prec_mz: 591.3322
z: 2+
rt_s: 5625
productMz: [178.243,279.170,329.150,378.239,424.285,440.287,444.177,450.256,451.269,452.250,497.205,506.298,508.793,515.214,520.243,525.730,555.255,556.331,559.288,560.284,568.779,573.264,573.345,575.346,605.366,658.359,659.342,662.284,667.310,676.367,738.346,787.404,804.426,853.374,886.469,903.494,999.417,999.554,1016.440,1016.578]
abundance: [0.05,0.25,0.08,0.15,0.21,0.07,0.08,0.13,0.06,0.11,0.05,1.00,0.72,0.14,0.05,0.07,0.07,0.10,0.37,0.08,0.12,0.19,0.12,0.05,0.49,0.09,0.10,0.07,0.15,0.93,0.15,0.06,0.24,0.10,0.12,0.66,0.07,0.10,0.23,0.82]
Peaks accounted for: y2+ 279.170 | y3+ 378.239 | y4+ 506.298 | y5+ 605.366 | b6+ 676.367 | b7+ 804.426 | b8+ 903.494 | b9+ 1016.578 | b5-H2O+ 559.288 | b6-H2O+ 658.359 | b6-NH3+ 659.342 | b7-NH3+ 787.404 | b8-NH3+ 886.469 | b9-NH3+ 999.554 | int(VQVL) 440.287
Rank 1: YLNSVVQVLF (prob. 99%)
PTMs: none
Error: +0.5 ppm
Share of listed intensity explained: 63%
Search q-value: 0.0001
Protein: Ubiquitin carboxyl-terminal hydrolase 5 (USP5, P45974)
Taxon: Homo sapiens
Measured neutral mass: 1180.650 Da
Residues whose order the peaks leave open: Y1-V5

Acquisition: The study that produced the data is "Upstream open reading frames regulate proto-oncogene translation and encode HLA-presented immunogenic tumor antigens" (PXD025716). The analysed material came from Homo sapiens. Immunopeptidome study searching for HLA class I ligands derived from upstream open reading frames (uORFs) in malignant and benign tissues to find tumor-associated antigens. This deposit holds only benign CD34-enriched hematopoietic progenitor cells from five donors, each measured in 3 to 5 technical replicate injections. The peptides under study were measured in the absence of a protease digestion step. Dissociation method: CID.